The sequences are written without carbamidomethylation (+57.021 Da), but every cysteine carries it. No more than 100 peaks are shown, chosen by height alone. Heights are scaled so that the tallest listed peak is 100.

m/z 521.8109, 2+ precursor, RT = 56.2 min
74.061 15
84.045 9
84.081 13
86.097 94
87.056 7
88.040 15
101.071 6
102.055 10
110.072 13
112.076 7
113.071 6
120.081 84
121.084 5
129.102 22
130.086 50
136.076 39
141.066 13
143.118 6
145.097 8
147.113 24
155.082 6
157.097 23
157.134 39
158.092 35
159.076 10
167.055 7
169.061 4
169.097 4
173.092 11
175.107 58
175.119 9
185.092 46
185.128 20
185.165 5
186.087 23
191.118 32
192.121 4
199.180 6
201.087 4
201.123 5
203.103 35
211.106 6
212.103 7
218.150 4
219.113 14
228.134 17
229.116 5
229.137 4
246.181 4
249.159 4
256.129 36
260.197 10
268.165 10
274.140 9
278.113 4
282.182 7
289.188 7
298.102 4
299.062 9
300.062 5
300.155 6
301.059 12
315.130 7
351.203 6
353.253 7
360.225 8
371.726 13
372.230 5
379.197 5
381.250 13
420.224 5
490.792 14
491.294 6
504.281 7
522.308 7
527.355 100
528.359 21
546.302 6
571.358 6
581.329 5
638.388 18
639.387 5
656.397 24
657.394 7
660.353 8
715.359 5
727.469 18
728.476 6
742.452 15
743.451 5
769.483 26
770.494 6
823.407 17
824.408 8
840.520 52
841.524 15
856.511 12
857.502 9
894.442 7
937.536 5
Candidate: TTAIEPGLLK
P(correct): 99%
Alternatives: none close
PTMs: none
Elemental formula: C47H83N11O15
Calculated monoisotopic mass: 1041.6070 Da
Intensity explained: 52%
Bond coverage: 6 of 9
Observed mass: 1041.607 Da
Order not fixed by the main ion series: P6-L8
Peak annotations: a1 at 74.061, imm E-H2O at 84.045, imm K-NH3 at 84.081, imm L/I at 86.097, imm E at 102.055, y1-H2O at 129.102, y1-NH3 at 130.086, int. TA-CO at 145.097, y1 at 147.113, int. PG at 155.082, int. AI-CO at 157.134, int. TA at 173.092, a2 at 175.107, b2-H2O at 185.092, int. AI at 185.128, b2 at 203.103, b3-H2O at 256.129, y2 at 260.197, int. PGL at 268.165, b3 at 274.140, int. PGLL at 381.250, y5 at 527.355, y5 isotope at 528.359, y6-H2O at 638.388, y6-H2O isotope at 639.387, y6 at 656.397, y7 at 769.483, y8 at 840.520, y8 isotope at 841.524

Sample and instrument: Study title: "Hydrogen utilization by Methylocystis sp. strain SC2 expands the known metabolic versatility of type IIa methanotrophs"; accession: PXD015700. The sample is from Methylocystis hydrogenophila. The sample: strain: SC2; material: cells. Peptides were generated by digestion with trypsin. The instrument used was Q Exactive.